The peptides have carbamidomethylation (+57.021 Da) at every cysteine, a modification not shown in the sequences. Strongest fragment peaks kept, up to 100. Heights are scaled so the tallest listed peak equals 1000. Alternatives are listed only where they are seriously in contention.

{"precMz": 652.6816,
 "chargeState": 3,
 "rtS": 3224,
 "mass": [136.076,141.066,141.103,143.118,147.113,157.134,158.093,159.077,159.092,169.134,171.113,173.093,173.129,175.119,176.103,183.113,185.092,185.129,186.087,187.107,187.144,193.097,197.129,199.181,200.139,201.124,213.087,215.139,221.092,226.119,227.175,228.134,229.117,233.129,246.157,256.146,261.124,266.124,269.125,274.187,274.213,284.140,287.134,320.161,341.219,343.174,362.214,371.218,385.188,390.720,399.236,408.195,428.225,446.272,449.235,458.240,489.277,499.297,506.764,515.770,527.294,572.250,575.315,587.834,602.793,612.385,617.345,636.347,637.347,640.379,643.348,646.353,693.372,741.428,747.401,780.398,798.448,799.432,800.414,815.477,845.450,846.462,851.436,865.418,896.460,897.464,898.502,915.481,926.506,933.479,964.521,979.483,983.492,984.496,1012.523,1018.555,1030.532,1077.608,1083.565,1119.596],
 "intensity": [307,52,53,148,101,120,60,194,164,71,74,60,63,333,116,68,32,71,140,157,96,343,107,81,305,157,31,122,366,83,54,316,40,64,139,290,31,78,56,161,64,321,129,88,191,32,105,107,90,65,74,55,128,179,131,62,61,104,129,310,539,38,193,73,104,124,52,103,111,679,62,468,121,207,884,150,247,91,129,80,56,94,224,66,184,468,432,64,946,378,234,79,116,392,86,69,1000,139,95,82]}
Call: RAEAVLTGQPWTAETVAR [firm]
Formula: C85H138N26O27
Mass error: +0.3 ppm
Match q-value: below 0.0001
Source protein: xanthine dehydrogenase (MXAN_3143, Q1D7M7)
Position in protein: 420-437
Taxon: Myxococcus xanthus
Precursor neutral mass: 1955.023 Da
Annotated peaks: 141.066 (int TG-H2O), 143.118 (int AV-CO), 158.093 (y1-NH3), 159.077 (int TG), 159.092 (imm. W), 171.113 (int AV), 173.093 (int TA), 173.129 (int TV-CO), 175.119 (y1), 183.113 (int TV-H2O), 186.087 (int GQ), 187.144 (int LT-CO), 197.129 (int LT-H2O), 201.124 (int TV), 215.139 (int LT), 226.119 (int QP), 246.157 (y2), 256.146 (int PW-CO), 269.125 (int TGQ-H2O), 284.140 (int PW), 287.134 (int TGQ), 362.214 (b7-H2O(2+)), 371.218 (b7(2+)), 385.188 (int PWT), 390.720 (b8-H2O(2+)), 428.225 (b4), 446.272 (y4), 458.240 (y8-H2O(2+)), 499.297 (a5), 506.764 (y9-H2O(2+)), 515.770 (y9(2+)), 527.294 (b5), 575.315 (y5), 612.385 (a6), 640.379 (b6), 646.353 (y6), 741.428 (b7), 747.401 (y7), 798.448 (b8), 926.506 (b9), 933.479 (y8), 1012.523 (y9-H2O), 1030.532 (y9)
Another precursor seems to contribute: GYVSPYFVTNR (2+), giving 221.092 (b2), 320.161 (b3), 489.277 (y4), 636.347 (y5), 896.460 (y7), 983.492 (y8)

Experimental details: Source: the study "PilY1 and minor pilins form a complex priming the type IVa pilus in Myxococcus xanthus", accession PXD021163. Sample origin: Myxococcus xanthus DK 1622. Sample details: strain: DK1622 derivative. Proteins were digested with trypsin. Instrument of acquisition: Q Exactive.